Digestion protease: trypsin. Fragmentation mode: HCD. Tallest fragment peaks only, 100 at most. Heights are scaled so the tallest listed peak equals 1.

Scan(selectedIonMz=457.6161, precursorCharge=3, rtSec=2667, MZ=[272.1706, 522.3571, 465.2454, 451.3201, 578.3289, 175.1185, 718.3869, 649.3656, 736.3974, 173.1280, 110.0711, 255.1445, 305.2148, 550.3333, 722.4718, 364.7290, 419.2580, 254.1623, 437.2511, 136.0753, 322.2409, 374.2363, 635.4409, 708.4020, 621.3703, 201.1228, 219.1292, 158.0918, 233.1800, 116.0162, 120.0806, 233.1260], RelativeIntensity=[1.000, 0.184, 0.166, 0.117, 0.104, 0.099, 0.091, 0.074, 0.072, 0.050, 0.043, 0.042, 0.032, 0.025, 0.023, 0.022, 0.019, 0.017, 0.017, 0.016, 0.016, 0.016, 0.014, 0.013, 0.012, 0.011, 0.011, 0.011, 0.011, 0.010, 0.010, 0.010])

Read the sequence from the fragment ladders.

The precursor, m/z 457.6161 with charge state 3+, has neutral mass 1369.826 Da.

y series from the C-terminal end, starting value H2O + H+ (19.018):
y1 451.3201: +432.3023 = K(+304.21)
y2 522.3571: +71.0370 = A
y3 635.4409: +113.0838 = L/I
y4 722.4718: +87.0309 = S
Step from the final y ion to the whole peptide (MH+): 648.36 = a gap of unknown composition

b series, N-terminal residue first, counted from a proton (1.007):
b1 465.2454: +464.2381 = C(+57.02) with the terminal +304.21
b2 578.3289: +113.0835 = L/I
b3 649.3656: +71.0367 = A
b4 736.3974: +87.0318 = S
From the last b ion to the whole peptide (MH+, less water): 616.43 = a gap of unknown composition

Assigned peptide (+304.21)-C(+57.02)LASIAK(+304.21), theoretical mass 1369.825 Da. These steps cannot tell L from I.

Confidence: 99%
Assignments:
whole tag 305.2148
a1+ 437.2511
y1+ 451.3201
b1+ 465.2454
y2+ 522.3571
a2+ 550.3333
b2+ 578.3289
a3+ 621.3703
y3+ 635.4409
b3+ 649.3656
a4+ 708.4020
b4-H2O+ 718.3869
y4+ 722.4718
b4+ 736.3974